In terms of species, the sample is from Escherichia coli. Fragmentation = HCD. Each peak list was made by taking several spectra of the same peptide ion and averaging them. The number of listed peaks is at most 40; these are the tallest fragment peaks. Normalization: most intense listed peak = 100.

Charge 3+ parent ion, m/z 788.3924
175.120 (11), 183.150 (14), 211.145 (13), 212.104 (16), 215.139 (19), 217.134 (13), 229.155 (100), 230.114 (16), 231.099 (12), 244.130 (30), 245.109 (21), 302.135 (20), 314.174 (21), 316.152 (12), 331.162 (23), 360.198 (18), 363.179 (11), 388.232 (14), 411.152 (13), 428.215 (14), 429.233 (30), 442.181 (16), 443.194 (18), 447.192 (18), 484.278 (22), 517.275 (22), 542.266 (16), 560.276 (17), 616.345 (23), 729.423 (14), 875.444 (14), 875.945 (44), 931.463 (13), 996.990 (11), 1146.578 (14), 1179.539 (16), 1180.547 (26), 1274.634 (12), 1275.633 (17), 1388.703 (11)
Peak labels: 175.12 [y1 +R] | 388.23 [y4 +AAA] | 517.28 [y5 +E] | 616.35 [y6 +V] | 729.42 [y7 +L] | 1274.63 [y12] | 875.44 [y17++] | 996.99 [y19++ +N(+0.98)Q] | 1146.58 [y21++ +LW] | 1275.63 [y12 M+1]
Rank 1: ALWN(+0.98)QPAGHLEADETLVEAAAR
Confidence: very likely, 90%
Formula: C103H159N29O35 | Explained intensity: 19% | Cleavages seen: 9 of 21 | Protein match: Phosphatase NudJ (nudJ, P0AEI6) | Protein positions: 29-50 | Protein's organism: Escherichia coli